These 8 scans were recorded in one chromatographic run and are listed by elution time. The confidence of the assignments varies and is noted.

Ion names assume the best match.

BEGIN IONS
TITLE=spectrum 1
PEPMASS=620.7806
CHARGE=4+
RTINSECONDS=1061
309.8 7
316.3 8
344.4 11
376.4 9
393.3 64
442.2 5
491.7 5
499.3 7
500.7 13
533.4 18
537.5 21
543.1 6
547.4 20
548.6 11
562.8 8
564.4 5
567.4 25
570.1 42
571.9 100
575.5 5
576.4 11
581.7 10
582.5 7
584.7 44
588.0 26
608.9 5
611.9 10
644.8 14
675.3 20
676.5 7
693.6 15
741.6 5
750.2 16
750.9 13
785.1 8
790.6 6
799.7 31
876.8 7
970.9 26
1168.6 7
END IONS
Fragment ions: 393.3 is b4-H3PO4++, 570.1 is b10-H3PO4+++, 799.7 is y10++, 675.3 is y4, 533.4 is y10+++, 693.6 is y8++, 750.9 is y9++, 376.4 is y1, 499.3 is b6-H3PO4++, 309.8 is b3-H3PO4++, 676.5 is y4 isotope, 790.6 is y10-H2O++
Top hit: [TMT6plex]-RS[Phospho]YS[Phospho]PDGK[TMT6plex]ES[Phospho]PSDK[TMT6plex]
ID confidence: 95%
Other possibilities: n/a

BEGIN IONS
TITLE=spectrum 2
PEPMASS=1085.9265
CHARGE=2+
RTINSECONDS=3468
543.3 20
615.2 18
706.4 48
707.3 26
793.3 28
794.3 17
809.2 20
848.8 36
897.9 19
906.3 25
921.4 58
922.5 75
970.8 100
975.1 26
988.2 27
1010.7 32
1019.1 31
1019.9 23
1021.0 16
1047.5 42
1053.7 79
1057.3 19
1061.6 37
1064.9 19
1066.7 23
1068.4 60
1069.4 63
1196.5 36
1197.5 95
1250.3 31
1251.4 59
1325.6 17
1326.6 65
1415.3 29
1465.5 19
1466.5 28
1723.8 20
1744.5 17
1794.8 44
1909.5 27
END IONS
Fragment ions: 1068.4 is b7, 921.4 is b6, 706.4 is b4, 1196.5 is b8, 1250.3 is y10, 793.3 is b5, 975.1 is y8, 707.3 is b4 isotope, 543.3 is b3, 1465.5 is y12, 1325.6 is b9, 1744.5 is y15-H3PO4, 794.3 is b5 isotope
Top hit: [TMT6plex]-VVDYSQFQES[Phospho]DDADED
ID confidence: 99%
Other possibilities: n/a

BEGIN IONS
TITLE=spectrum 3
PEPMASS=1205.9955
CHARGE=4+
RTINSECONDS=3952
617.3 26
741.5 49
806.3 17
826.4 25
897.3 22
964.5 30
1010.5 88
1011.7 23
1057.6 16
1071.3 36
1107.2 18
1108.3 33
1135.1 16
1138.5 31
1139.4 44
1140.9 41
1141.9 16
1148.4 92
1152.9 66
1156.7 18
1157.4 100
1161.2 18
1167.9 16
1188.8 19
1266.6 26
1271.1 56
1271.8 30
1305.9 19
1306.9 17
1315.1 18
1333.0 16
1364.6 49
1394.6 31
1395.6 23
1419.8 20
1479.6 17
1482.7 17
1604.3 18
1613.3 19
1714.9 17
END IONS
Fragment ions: 1157.4 is y18++, 1010.5 is b7, 1271.1 is y21++, 741.5 is b11++, 1140.9 is b18++, 1394.6 is b10, 1138.5 is b8, 964.5 is y15-H3PO4++, 617.3 is y9++, 1266.6 is b9, 826.4 is b5, 1395.6 is b10 isotope, 897.3 is b6, 1305.9 is b22++, 1315.1 is y23-H3PO4++, 806.3 is y5, 1057.6 is y17-H3PO4++
Top hit: [TMT6plex]-FTGYQAIQQQSS[Phospho]SETEGEGGNTADAS[Phospho]S[Phospho]EEEGDRVEEDGK[TMT6plex]
ID confidence: 15%
Other possibilities: [TMT6plex]-FTGYQAIQQQSSS[Phospho]ETEGEGGNTADAS[Phospho]S[Phospho]EEEGDRVEEDGK[TMT6plex] 15%; [TMT6plex]-FTGYQAIQQQS[Phospho]SSETEGEGGNTADAS[Phospho]S[Phospho]EEEGDRVEEDGK[TMT6plex] 10%; [TMT6plex]-FTGYQAIQQQSSSET[Phospho]EGEGGNTADAS[Phospho]S[Phospho]EEEGDRVEEDGK[TMT6plex] 5%

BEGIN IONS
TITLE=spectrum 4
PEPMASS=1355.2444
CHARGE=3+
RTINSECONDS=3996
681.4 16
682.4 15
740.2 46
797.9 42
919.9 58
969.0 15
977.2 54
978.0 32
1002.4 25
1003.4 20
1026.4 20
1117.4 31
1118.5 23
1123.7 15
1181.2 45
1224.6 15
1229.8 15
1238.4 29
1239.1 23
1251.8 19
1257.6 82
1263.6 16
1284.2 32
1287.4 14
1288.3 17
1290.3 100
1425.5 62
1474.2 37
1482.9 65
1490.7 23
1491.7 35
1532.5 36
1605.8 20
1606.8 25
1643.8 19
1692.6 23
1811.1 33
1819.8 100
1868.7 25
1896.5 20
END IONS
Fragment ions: 1819.8 is y30++, 1482.9 is b23-H3PO4++, 1425.5 is b22-H3PO4++, 919.9 is b14-H3PO4++, 740.2 is b11-H3PO4++, 1181.2 is b18-H3PO4++, 797.9 is b12-H3PO4++, 1474.2 is b22++, 1532.5 is b24-H3PO4++, 1117.4 is y10, 1238.4 is b19-H3PO4++, 1002.4 is y9, 1606.8 is y14 isotope, 1868.7 is y31++, 1692.6 is b12, 1490.7 is y13, 1118.5 is y10 isotope, 1026.4 is b15++, 1605.8 is y14, 1896.5 is b31-H3PO4++, 1003.4 is y9 isotope, 1643.8 is y27++, 681.4 is b4, 1123.7 is b17-H3PO4++, 1229.8 is b18++, 969.0 is b14++, 1287.4 is b19++
Top hit: [TMT6plex]-VPVRPPQQ[Deamidated]YS[Phospho]DDEDDYEDDEEDDVQNTNSALR
ID confidence: 45%
Other possibilities: [TMT6plex]-VPVRPPQ[Deamidated]QYS[Phospho]DDEDDYEDDEEDDVQNTNSALR 45%

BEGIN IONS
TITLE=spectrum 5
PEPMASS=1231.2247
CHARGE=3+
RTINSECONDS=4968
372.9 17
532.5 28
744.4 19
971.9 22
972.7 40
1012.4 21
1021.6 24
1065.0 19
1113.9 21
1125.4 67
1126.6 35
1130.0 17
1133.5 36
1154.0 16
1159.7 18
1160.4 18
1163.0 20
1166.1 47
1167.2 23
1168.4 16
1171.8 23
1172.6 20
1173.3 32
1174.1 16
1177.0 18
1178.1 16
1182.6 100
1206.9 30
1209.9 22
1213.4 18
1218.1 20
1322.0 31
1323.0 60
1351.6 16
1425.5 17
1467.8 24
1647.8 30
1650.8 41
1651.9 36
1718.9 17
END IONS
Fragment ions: 1125.4 is b9, 1650.8 is b14, 972.7 is y14++, 1651.9 is b14 isotope, 1126.6 is b9 isotope, 1173.3 is b20++, 1647.8 is y27++, 532.5 is y2, 1021.6 is y15++, 1113.9 is y17++, 1012.4 is b8, 744.4 is y4, 1425.5 is b25-H3PO4++, 372.9 is y4++, 1351.6 is b11
Top hit: [TMT6plex]-APGVQMQAIPEDAIPEES[Phospho]GDEDEDDPDK[TMT6plex]R
ID confidence: 90%
Other possibilities: n/a

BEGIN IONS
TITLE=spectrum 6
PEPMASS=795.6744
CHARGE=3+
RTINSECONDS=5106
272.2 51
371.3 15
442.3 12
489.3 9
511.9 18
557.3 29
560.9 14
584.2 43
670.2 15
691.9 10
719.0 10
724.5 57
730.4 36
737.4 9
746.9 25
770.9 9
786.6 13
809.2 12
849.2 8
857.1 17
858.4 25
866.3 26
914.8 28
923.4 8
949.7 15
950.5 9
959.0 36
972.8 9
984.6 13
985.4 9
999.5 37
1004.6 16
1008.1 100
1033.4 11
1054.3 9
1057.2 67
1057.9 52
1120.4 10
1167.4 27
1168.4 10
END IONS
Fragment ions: 1008.1 is b16++, 1057.9 is b17++, 272.2 is y2, 584.2 is b9-H3PO4++, 959.0 is b16-H3PO4++, 557.3 is y5, 914.8 is b14++, 1167.4 is b9-H3PO4, 866.3 is y8, 858.4 is b13++, 511.9 is y10-H3PO4++, 371.3 is y3, 670.2 is y6, 560.9 is y10++, 442.3 is y4, 809.2 is b12++ or b13-H3PO4++, 1033.4 is y9, 1120.4 is y10, 691.9 is y12-H2O++, 1168.4 is b9-H3PO4 isotope, 972.8 is b15++, 489.3 is b3, 1054.3 is b8-H3PO4, 923.4 is b15-H3PO4++, 849.2 is b13-H2O++
Top hit: [TMT6plex]-AGMS[Phospho]SNQS[Phospho]ISS[Phospho]PVLDAVPR
ID confidence: 40%
Other possibilities: [TMT6plex]-AGMSS[Phospho]NQS[Phospho]ISS[Phospho]PVLDAVPR 25%; [TMT6plex]-AGMS[Phospho]S[Phospho]NQSISS[Phospho]PVLDAVPR 25%

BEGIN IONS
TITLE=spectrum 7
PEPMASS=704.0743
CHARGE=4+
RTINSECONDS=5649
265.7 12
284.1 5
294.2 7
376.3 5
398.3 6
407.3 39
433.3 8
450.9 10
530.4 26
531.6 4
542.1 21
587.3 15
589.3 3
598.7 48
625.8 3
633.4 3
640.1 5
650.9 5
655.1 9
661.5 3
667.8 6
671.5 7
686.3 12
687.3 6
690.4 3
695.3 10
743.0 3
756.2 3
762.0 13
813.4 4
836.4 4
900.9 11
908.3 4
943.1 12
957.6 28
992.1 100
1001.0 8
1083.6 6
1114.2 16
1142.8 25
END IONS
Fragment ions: 992.1 is b14-H2O++, 407.3 is y6++, 957.6 is b13++, 530.4 is y3, 1142.8 is y9 or b17++, 1114.2 is b16++, 587.3 is y4, 265.7 is y3++, 900.9 is b12++, 450.9 is y7++, 1001.0 is b14++, 433.3 is y2, 294.2 is y4++, 376.3 is y1, 813.4 is y6, 908.3 is b13-H3PO4++, 836.4 is b11++
Top hit: [TMT6plex]-NS[Phospho]LES[Phospho]IS[Phospho]SIDRELSPEGPGK[TMT6plex]
ID confidence: 25%
Other possibilities: [TMT6plex]-NS[Phospho]LES[Phospho]ISS[Phospho]IDRELSPEGPGK[TMT6plex] 25%; [TMT6plex]-NS[Phospho]LESIS[Phospho]S[Phospho]IDRELSPEGPGK[TMT6plex] 20%; [TMT6plex]-NSLES[Phospho]IS[Phospho]S[Phospho]IDRELSPEGPGK[TMT6plex] 10%

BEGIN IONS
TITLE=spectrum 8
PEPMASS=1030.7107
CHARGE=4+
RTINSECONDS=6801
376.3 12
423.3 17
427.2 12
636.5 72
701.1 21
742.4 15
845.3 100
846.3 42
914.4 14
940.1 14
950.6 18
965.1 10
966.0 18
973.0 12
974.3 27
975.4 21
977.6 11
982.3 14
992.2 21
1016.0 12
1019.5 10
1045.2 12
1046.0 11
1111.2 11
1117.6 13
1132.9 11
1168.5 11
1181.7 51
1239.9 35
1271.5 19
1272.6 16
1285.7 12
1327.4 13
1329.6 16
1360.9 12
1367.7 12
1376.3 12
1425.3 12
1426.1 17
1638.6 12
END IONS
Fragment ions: -
Top hit: unidentified

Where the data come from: Sample origin: Homo sapiens. For digestion, trypsin was used. Precursors were fragmented using CID; instrument: Orbitrap Fusion Lumos. The fragment scans are low resolution (about ±0.5 m/z).